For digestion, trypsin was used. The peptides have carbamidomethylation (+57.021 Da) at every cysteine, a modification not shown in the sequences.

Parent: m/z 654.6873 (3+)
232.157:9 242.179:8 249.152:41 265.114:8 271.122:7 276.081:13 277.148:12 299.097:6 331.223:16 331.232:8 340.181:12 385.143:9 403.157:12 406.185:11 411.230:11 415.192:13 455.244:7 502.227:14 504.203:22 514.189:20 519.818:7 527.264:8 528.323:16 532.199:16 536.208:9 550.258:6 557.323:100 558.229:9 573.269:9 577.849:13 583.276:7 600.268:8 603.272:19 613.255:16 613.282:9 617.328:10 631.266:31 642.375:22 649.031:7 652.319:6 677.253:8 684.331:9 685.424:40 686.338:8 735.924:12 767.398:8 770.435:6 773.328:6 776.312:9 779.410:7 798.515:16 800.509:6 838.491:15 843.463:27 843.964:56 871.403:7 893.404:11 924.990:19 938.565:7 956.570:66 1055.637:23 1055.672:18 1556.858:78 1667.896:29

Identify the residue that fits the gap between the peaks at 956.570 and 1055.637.
A residue mass of 99.068, that of valine (V), matches the observed gap of 99.067.

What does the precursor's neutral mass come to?
1961.040 Da, where the mass equals 3 times (m/z − 1.00728).

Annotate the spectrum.
331.232 -> y3, 557.323 -> y5, 685.424 -> y6, 798.515 -> y7, 956.570 -> y9, 1055.637 -> y10, 528.323 -> y10^2, 577.849 -> y11^2, 642.375 -> y12^2, 1556.858 -> y14, 843.463 -> y15^2, 924.990 -> y16^2, 277.148 -> b2, 938.565 -> y9-H2O, 519.818 -> y10-NH3^2, 770.435 -> y14-NH3^2, 1667.896 -> y15-H2O, 403.157 -> internal-ESW, 415.192 -> internal-WEV, 502.227 -> internal-SWEV, 532.199 -> internal-ESWE

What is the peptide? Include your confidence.
LYESWEVVGTLKPEIAK
Chance of being right: 99%